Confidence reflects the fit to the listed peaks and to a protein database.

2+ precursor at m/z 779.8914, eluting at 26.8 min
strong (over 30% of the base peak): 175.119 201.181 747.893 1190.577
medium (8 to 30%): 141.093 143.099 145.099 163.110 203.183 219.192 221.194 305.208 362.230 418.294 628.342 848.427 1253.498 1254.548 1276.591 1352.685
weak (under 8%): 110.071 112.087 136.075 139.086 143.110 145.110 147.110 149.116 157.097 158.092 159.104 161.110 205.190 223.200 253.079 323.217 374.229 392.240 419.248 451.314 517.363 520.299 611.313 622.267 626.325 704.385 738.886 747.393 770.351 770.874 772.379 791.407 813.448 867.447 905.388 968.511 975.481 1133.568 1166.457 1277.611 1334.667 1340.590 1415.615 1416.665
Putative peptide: [+304.2054]-GGTTM[+15.9949]YPGLADR - possible, 50%; else [+304.2054]-GGTTM[+15.9949]YPGIADR - possible, 50%
Mass alone cannot separate the I and L versions.
Observed mass: 1557.768 Da
Peak annotations, assuming the first:
- y1, 175.119
- y6, 628.342
- y7, 791.407
- b1, 362.230
- b2, 419.248
- b3, 520.299
- y1-NH3, 158.092
- y6-NH3, 611.313
- y9-CH4SO, 975.481
- b5-CH4SO, 704.385
- b6-CH4SO, 867.447
- precursor-CH4SO^2, 747.893
- imm R-NH3, 112.087
- imm Y, 136.075

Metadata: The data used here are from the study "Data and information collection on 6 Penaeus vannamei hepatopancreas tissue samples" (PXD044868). Derived from Penaeus vannamei. Sample details: material: hepatopancreas; treatment: white spot syndrome virus infection; time: 12 h post infection. Proteolytic enzyme: trypsin. These spectra were measured on Q Exactive HF.